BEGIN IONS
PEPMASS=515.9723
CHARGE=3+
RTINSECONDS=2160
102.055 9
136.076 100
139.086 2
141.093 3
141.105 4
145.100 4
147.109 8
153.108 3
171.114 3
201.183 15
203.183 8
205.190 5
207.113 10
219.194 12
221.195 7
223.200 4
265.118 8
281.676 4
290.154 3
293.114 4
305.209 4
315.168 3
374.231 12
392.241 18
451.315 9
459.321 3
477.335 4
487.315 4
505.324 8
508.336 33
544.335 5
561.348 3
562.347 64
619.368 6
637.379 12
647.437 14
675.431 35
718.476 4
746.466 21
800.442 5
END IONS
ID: (+304.21)-SIGLAYEGK(+304.21) (confident)
Calculated mass: 1544.9024 Da
Mass error: -4.7 ppm
Precursor neutral mass: 1544.895 Da
Stretches of unproven order: none
Peak labels:
ion	m/z
imm. E	102.055
imm. Y	136.076
internal IG	171.114
internal YE-CO	265.118
internal YE	293.114
cleaved tag	305.209
b1	392.241
y1	451.315
a2	477.335
b2-H2O	487.315
b2	505.324
y2	508.336
b3-H2O	544.335
b3	562.347
y3-H2O	619.368
y3	637.379
a4	647.437
b4	675.431
a5	718.476
b5	746.466
y4	800.442

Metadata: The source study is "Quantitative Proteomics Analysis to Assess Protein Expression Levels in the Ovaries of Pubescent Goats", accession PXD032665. Source species: Capra hircus. The sample: strain: Anhui white goat; material: ovary; itraq mix: prepubertal and pubertal ovaries. Enzyme: trypsin. MS used: Q Exactive HF.